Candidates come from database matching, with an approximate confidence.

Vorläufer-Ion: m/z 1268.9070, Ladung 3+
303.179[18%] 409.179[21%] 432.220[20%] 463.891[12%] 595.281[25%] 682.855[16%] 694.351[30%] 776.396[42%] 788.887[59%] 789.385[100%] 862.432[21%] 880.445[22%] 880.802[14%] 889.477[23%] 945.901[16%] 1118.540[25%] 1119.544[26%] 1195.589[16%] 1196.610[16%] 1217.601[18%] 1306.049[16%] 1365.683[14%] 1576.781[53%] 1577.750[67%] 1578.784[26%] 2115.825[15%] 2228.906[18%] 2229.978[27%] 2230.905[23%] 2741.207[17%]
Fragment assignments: 303.179 -> y2 +QR | 432.220 -> y3 +E | 776.396 -> y6 +SEK | 889.477 -> y7 +I | 1118.540 -> y9 +ND | 1217.601 -> y10 +V | 682.855 -> y11++ +F | 1576.781 -> y13 +PD | 788.887 -> y13++ | 595.281 -> b6 | 694.351 -> b7 +V | 880.445 -> b9 +SV | 1195.589 -> b12 +SVE | 862.432 -> b9-H2O | 789.385 -> y13++ isotope | 1119.544 -> y9 isotope
Suggested sequence: SVVGHDVSVSVETQGDDWDTDPDFVNDISEKEQR (confidence 90%)
Calculated mass: 3803.7034 Da; Mass error: -1.1 ppm; Matched intensity: 63%; Bond coverage: 12 of 33; Source protein: Hematopoietic lineage cell-specific protein (Hcls1, P49710); Residues: 4-37; Taxon: Mus musculus; Measured neutral mass: 3803.699 Da

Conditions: The sample was sourced from Mus musculus. Proteolysis was carried out with trypsin. Acquisition: HCD on Orbitrap Exploris 480.